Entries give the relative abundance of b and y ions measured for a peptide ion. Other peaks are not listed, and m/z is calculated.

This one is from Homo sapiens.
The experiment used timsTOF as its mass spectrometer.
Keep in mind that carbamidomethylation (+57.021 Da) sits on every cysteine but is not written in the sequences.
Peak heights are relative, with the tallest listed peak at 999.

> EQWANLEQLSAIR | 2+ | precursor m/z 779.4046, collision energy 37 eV
```
258.108 391 (b2)
288.203 382 (y2)
359.240 235 (y3)
444.188 502 (b3)
446.272 519 (y4)
515.225 146 (b4)
559.356 426 (y5)
629.268 621 (b5)
687.415 697 (y6)
742.352 249 (b6)
816.457 999 (y7)
871.394 191 (b7)
929.541 382 (y8)
1043.584 843 (y9)
1114.621 409 (y10)
1199.569 311 (b10)
1300.701 462 (y11)
```

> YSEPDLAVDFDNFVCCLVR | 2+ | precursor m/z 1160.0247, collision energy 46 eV
```
274.187 496 (y2)
380.145 623 (b3)
387.271 350 (y3)
547.302 706 (y4)
592.225 312 (b5)
705.309 999 (b6)
707.333 916 (y5)
776.346 592 (b7)
806.401 293 (y6)
875.415 643 (b8)
953.470 643 (y7)
990.441 465 (b9)
1067.512 490 (y8)
1137.510 490 (b10)
1182.539 579 (y9)
1252.537 255 (b11)
1329.608 439 (y10)
1366.580 235 (b12)
1444.635 407 (y11)
1543.703 178 (y12)
1612.717 293 (b14)
1614.740 395 (y13)
```

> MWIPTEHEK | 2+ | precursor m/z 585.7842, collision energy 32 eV
```
318.127 958 (b2)
413.214 798 (y3)
431.211 999 (b3)
542.257 378 (y4)
643.305 160 (y5)
740.357 408 (y6)
853.441 420 (y7)
895.413 485 (b7)
1039.521 219 (y8)
```

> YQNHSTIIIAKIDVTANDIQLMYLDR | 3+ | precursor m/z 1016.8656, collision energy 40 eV
```
630.263 709 (b5)
833.909 999 (y14++)
844.395 182 (b7)
890.451 452 (y15++)
938.476 283 (y7)
957.479 338 (b8)
999.518 601 (b18++)
1046.559 594 (y18++)
1051.560 432 (y8)
1103.101 857 (y19++)
1159.643 817 (y20++)
1210.167 999 (y21++)
1323.683 277 (b23++)
1351.667 419 (y11)
```

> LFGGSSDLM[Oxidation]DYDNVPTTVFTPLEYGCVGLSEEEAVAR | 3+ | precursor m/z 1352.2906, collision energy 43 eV
```
345.224 522 (y3)
890.421 568 (y8)
939.949 834 (y17++)
1060.527 339 (y10)
1064.007 532 (y19++)
1113.541 532 (y20++)
1263.115 999 (y23++)
1376.647 614 (y13)
1427.184 577 (y26++)
```

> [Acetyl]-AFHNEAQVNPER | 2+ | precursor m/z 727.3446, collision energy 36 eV
```
261.123 625 (b2)
398.182 454 (b3)
401.214 515 (y3)
512.225 741 (b4)
515.257 527 (y4)
614.326 362 (y5)
641.268 999 (b5)
742.384 239 (y6)
813.421 435 (y7)
942.464 233 (y8)
1056.507 325 (y9)
1193.566 135 (y10)
```

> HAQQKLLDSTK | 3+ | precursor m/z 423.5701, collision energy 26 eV
```
209.103 296 (b2)
248.160 339 (y2)
511.275 302 (b9++)
530.803 318 (y9++)
561.799 398 (b10++)
566.322 999 (y10++)
1021.543 283 (b9)
```

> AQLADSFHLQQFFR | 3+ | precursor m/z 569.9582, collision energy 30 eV
```
313.187 554 (b3)
469.256 486 (y3)
488.262 698 (y7++)
561.796 698 (y8++)
597.314 622 (y4)
605.312 171 (y9++)
662.825 999 (y10++)
698.344 931 (y11++)
725.373 342 (y5)
754.886 917 (y12++)
838.457 397 (y6)
975.516 335 (y7)
```